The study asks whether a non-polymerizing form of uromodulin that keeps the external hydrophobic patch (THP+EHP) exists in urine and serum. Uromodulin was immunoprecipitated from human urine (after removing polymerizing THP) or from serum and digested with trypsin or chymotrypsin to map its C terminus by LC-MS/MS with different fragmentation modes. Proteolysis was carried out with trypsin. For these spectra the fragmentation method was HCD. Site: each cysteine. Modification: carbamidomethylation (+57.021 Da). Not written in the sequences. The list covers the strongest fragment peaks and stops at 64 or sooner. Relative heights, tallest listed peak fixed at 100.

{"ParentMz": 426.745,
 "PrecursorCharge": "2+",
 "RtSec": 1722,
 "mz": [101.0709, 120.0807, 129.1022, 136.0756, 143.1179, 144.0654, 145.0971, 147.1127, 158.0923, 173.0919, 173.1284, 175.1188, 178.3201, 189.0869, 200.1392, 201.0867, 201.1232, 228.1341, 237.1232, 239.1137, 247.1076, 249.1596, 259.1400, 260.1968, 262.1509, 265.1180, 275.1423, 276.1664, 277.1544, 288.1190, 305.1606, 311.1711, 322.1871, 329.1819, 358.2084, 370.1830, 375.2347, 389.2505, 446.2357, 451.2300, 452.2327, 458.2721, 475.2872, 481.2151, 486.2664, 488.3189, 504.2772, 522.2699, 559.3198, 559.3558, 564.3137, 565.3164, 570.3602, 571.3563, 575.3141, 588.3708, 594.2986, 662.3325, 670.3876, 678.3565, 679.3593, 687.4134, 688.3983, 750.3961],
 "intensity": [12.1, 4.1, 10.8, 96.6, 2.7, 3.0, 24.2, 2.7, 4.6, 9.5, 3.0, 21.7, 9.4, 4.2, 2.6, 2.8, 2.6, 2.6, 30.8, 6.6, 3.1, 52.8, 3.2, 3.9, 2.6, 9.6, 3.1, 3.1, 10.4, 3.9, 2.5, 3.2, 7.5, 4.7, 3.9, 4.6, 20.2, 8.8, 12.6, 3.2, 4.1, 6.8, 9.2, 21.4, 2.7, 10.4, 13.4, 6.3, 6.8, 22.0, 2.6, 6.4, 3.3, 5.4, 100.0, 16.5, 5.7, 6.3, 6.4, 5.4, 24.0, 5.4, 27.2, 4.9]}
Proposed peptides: {"TYISQLK": 0.75, "TYLSQIK": 0.10}
I/L variants: identical fragment masses.
Measured neutral mass: 851.475 Da
Ion assignments (best match): 136.08 [imm Y] | 237.12 [a2] | 588.37 [y5] | 101.07 [imm Q] | 129.10 [y1-H2O] | 265.12 [b2] | 475.29 [y4] | 329.18 [internal-ISQ] | 260.20 [y2] | 570.36 [y5-H2O] | 311.17 [internal-ISQ-H2O] | 247.11 [b2-H2O] | 147.11 [y1]